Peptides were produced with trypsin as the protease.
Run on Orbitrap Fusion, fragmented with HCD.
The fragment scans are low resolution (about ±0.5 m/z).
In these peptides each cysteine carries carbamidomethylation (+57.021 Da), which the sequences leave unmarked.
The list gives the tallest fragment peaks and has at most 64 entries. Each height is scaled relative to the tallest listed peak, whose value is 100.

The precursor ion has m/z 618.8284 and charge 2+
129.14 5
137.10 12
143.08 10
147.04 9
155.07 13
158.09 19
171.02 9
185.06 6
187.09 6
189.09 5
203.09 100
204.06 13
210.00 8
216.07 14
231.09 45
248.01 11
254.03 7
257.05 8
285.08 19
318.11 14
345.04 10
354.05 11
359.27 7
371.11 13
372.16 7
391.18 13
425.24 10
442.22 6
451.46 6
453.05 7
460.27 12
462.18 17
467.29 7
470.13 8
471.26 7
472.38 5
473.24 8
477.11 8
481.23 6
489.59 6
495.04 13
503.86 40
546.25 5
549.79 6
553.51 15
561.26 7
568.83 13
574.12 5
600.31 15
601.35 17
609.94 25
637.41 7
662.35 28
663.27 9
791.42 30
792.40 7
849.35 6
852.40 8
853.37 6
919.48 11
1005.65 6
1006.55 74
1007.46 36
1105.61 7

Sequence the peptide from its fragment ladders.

The precursor appears at m/z 618.8284 with charge 2+; its neutral mass is 1235.642 Da.

From the C-terminus, the y series, with water plus one proton (19.018) as its origin:
y(n) 155.07: +136.05 = residues left unassigned
y(n) 254.03: +98.96 = V
y(n) 391.18: +137.15 = H
y(n) 462.18: +71.00 = A
y(n) 561.26: +99.08 = V
y(n) 662.35: +101.09 = T
y(n) 791.42: +129.07 = E
y(n) 919.48: +128.06 = K/Q
y(n) 1006.55: +87.07 = S
y(n) 1105.61: +99.06 = V
Going from the last y ion to the whole peptide (MH+): 131.04 = M

b ions read from the N-terminal end; the starting point is a proton (1.007):
b2 231.09: +230.08 = tentatively D + D, or E + T, or M + V, order unknown
b3 318.11: +87.02 = S

Result: MVS(K/Q)ETVAHV[136.05 Da], incomplete where a mass is shown.

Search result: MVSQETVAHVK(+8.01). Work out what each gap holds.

136.05 Da is K(+8.01), whose residues add up to 136.109.
Total: 1235.642 Da calculated, 1235.642 Da from the precursor.

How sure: 99%
Fragment annotation: 155.07 y1; 254.03 y2; 391.18 y3; 462.18 y4; 561.26 y5; 662.35 y6; 791.42 y7; 919.48 y8; 460.27 y8(2+); 1006.55 y9; 503.86 y9(2+); 1105.61 y10; 553.51 y10(2+); 231.09 b2; 318.11 b3; 137.10 y1-H2O; 203.09 a2; 609.94 parent-H2O(2+); 663.27 y6+i; 792.40 y7+i; 1007.46 y9+i